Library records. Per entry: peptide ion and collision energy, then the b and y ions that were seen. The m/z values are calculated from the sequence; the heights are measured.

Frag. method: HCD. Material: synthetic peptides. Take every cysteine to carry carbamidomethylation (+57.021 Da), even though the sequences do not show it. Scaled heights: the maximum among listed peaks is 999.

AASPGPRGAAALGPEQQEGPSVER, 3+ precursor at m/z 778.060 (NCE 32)
143.08	67	b(2)
175.12	158	y(1)
230.11	75	b(3)
304.16	243	y(2)
403.23	51	y(3)
418.72	49	b(10)²⁺
454.24	49	b(11)²⁺
490.26	58	y(4)
539.29	63	b(13)²⁺
587.31	291	y(5)
628.30	285	y(11)²⁺
644.34	999	y(6)
652.34	38	b(15)²⁺
656.81	113	y(12)²⁺
716.37	37	b(16)²⁺
765.40	50	b(9)
773.38	671	y(7)
780.40	37	b(17)²⁺
836.44	99	b(10)
901.44	431	y(8)
907.47	404	b(11)
1020.56	615	b(12)
1029.50	270	y(9)
1052.03	75	y(21)²⁺
1077.58	854	b(13)
1095.55	45	y(22)²⁺
1158.54	104	y(10)
1255.59	152	y(11)
1303.68	124	b(15)
1312.61	149	y(12)
1431.73	45	b(16)

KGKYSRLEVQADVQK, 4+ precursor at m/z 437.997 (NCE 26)
147.11	102	y(1)
186.12	21	b(2)
187.62	18	y(3)²⁺
245.14	34	y(4)²⁺
275.17	144	y(2)
280.66	60	y(5)²⁺
314.22	14	b(3)
321.52	86	b(8)³⁺
344.68	22	y(6)²⁺
354.54	135	b(9)³⁺
360.71	8	b(6)²⁺
374.24	289	y(3)
394.22	13	y(7)²⁺
397.23	269	b(10)³⁺
417.25	18	b(7)²⁺
420.91	23	b(11)³⁺
459.25	62	b(12)³⁺
481.77	528	b(8)²⁺
489.27	527	y(4)
531.31	999	b(9)²⁺
540.96	22	y(14)³⁺
560.30	772	y(5)
595.34	481	b(10)²⁺
630.86	100	b(11)²⁺
688.36	193	y(6)
688.37	193	b(12)²⁺
718.38	10	y(12)²⁺
737.90	38	b(13)²⁺
962.54	13	b(8)
1061.61	10	b(9)

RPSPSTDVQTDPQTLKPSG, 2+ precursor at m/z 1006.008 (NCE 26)
254.16	48	b(2)
260.12	122	y(3)
388.22	182	y(4)
602.35	37	y(6)
626.33	29	b(6)
705.34	50	b(13)²⁺
741.35	111	b(7)
755.86	300	b(14)²⁺
812.40	109	b(15)²⁺
827.46	501	y(8)
840.42	51	b(8)
876.45	103	b(16)²⁺
924.98	63	b(17)²⁺
968.48	121	b(9)
968.49	121	b(18)²⁺
1043.54	32	y(10)
1069.53	29	b(10)
1184.55	999	b(11)
1270.66	52	y(12)
1409.67	94	b(13)
1510.71	60	b(14)
1623.80	147	b(15)

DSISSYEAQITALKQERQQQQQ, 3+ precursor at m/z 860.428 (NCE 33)
147.08	895	y(1)
203.07	534	b(2)
275.14	86	y(2)
316.15	244	b(3)
403.18	273	b(4)
600.81	99	y(9)²⁺
657.35	84	y(10)²⁺
743.39	220	y(12)²⁺
799.93	131	y(13)²⁺
815.41	364	y(6)
863.96	208	y(14)²⁺
899.48	460	y(15)²⁺
944.45	250	y(7)
964.00	439	y(16)²⁺
1045.53	444	y(17)²⁺
1072.51	585	y(8)
1089.05	405	b(19)²⁺
1089.05	405	y(18)²⁺
1132.57	999	y(19)²⁺
1200.61	462	y(9)
1313.69	239	y(10)
1384.73	179	y(11)
1485.78	314	y(12)

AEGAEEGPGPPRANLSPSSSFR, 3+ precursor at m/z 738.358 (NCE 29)
175.12	179	y(1)
201.09	296	b(2)
258.11	118	b(3)
329.15	147	b(4)
680.34	183	y(6)
708.37	236	y(13)²⁺
767.37	152	y(7)
785.41	734	y(15)²⁺
813.92	999	y(16)²⁺
878.44	590	y(17)²⁺
942.96	541	y(18)²⁺
978.48	233	y(19)²⁺
1006.99	638	y(20)²⁺
1071.51	261	y(21)²⁺

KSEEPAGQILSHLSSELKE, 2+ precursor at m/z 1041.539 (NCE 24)
148.06	17	y(1)
216.13	23	b(2)
276.16	101	y(2)
345.18	22	b(3)
389.24	103	y(3)
474.22	223	b(4)
605.31	65	y(5)
642.31	51	b(6)
692.35	92	y(6)
699.33	25	b(7)
739.39	33	b(14)²⁺
804.93	54	y(15)²⁺
805.43	81	y(7)
827.39	50	b(8)
847.42	216	b(16)²⁺
869.45	36	y(16)²⁺
903.97	394	b(17)²⁺
933.98	106	y(17)²⁺
940.47	92	b(9)
942.49	67	y(8)
968.01	999	b(18)²⁺
977.49	288	y(18)²⁺
1029.52	121	y(9)
1053.56	102	b(10)
1142.61	71	y(10)
1255.69	44	y(11)
1277.65	44	b(12)
1390.73	69	b(13)
1608.86	172	y(15)
1693.84	47	b(16)

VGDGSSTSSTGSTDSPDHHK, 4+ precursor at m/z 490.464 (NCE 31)
147.11	190	y(1)
157.10	237	b(2)
211.12	29	y(3)²⁺
272.12	101	b(3)
284.17	220	y(2)
317.16	67	y(5)²⁺
329.15	55	b(4)
360.67	276	y(6)²⁺
394.51	65	y(11)³⁺
416.18	87	b(5)
418.19	54	y(7)²⁺
421.23	189	y(3)
468.71	205	y(8)²⁺
503.21	217	b(6)
512.23	260	y(9)²⁺
536.26	36	y(4)
540.74	999	y(10)²⁺
544.24	64	y(16)³⁺
591.26	674	y(11)²⁺
604.26	80	b(7)
633.31	356	y(5)
634.78	571	y(12)²⁺
678.29	540	y(13)²⁺
720.34	358	y(6)
728.82	72	y(14)²⁺
772.33	45	y(15)²⁺
815.85	44	y(16)²⁺
835.37	250	y(7)
936.42	131	y(8)
1023.45	88	y(9)
1080.47	109	y(10)

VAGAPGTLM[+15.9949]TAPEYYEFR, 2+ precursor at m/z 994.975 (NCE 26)
171.11	21	b(2)
175.12	14	y(1)
228.13	104	b(3)
299.17	56	b(4)
322.19	39	y(2)
396.22	9	b(5)
451.23	20	y(3)
453.25	9	b(6)
554.29	13	b(7)
614.29	22	y(4)
667.38	23	b(8)
777.36	29	y(5)
814.41	70	b(9)
845.89	999	y(14)²⁺
881.41	50	y(15)²⁺
906.40	4	y(6)
909.92	17	y(16)²⁺
915.46	11	b(10)
945.44	6	y(17)²⁺
986.50	58	b(11)
1003.45	248	y(7)
1074.49	78	y(8)
1175.54	86	y(9)
1322.57	81	y(10)
1435.66	45	y(11)
1536.70	17	y(12)
1593.73	22	y(13)
1690.78	93	y(14)

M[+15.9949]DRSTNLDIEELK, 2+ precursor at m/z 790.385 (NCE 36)
147.11	522	y(1)
260.20	514	y(2)
389.24	102	y(3)
417.69	62	b(7)²⁺
475.21	348	b(8)²⁺
518.28	118	y(4)
531.75	88	b(9)²⁺
596.27	63	b(10)²⁺
631.37	144	y(5)
659.35	66	y(11)²⁺
721.29	169	b(6)
834.38	103	b(7)
949.40	999	b(8)
1062.49	155	b(9)
1191.53	130	b(10)
1320.57	281	b(11)

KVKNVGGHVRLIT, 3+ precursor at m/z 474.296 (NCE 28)
120.07	338	y(1)
228.17	117	b(2)
233.15	32	y(2)
285.19	20	b(5)²⁺
342.21	57	b(7)²⁺
356.27	17	b(3)
369.73	274	y(6)²⁺
398.25	78	y(7)²⁺
410.74	191	b(8)²⁺
426.76	92	y(8)²⁺
460.28	97	b(9)²⁺
470.31	12	b(4)
476.29	59	y(9)²⁺
502.33	175	y(4)
533.31	199	y(10)²⁺
538.33	151	b(10)²⁺
569.38	20	b(5)
594.87	301	b(11)²⁺
597.36	999	y(11)²⁺
601.40	327	y(5)
626.40	26	b(6)
646.89	661	y(12)²⁺
651.41	316	b(12)²⁺
683.42	69	b(7)
738.46	52	y(6)
795.48	82	y(7)
852.51	155	y(8)
951.57	45	y(9)
1065.62	59	y(10)

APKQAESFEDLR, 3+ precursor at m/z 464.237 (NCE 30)
169.10	67	b(2)
175.12	297	y(1)
288.20	999	y(2)
297.19	27	b(3)
313.17	23	b(6)²⁺
340.17	79	y(5)²⁺
403.23	392	y(3)
425.25	113	b(4)
496.29	107	b(5)
532.27	741	y(4)
611.81	58	y(10)²⁺
625.33	131	b(6)
660.33	102	y(11)²⁺
679.34	323	y(5)
712.36	114	b(7)
766.37	504	y(6)
895.42	32	y(7)
966.45	41	y(8)
1094.51	33	y(9)